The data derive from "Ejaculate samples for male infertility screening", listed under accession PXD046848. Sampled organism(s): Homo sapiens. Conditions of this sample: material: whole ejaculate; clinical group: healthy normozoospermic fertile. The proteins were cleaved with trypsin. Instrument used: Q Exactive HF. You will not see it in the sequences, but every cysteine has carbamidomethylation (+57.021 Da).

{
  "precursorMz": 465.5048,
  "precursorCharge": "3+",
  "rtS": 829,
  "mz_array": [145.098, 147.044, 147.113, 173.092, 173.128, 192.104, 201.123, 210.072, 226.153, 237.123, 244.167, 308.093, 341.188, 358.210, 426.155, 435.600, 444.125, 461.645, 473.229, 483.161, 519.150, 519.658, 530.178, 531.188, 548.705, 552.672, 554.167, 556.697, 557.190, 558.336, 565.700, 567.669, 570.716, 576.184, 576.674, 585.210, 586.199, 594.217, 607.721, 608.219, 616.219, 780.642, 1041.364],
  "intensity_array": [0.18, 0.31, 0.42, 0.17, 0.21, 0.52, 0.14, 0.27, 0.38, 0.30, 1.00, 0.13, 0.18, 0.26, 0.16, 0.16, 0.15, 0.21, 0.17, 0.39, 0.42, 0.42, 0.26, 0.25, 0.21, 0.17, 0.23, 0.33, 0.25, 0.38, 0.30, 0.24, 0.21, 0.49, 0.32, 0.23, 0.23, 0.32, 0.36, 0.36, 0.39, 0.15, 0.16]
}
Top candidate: YTACLCDDNPK and a calcium ion in place of two protons (+37.947 Da), position not fixed by the fragments
Certainty: 0.90
Protein: Prolactin-inducible protein (PIP, P12273); Residues: 86-96; Organism: Homo sapiens; Neutral mass: 1393.493 Da
Assigned peaks: {"147.113": "y1", "244.167": "y2", "358.210": "y3", "473.229": "y4", "237.123": "y4++", "530.178": "y8++", "565.700": "y9++", "616.219": "y10++", "341.188": "y3-NH3", "1041.364": "y8-H2O", "556.697": "y9-H2O++", "557.190": "y9-NH3++", "607.721": "y10-NH3++", "608.219": "y10-NH3++ isotope"}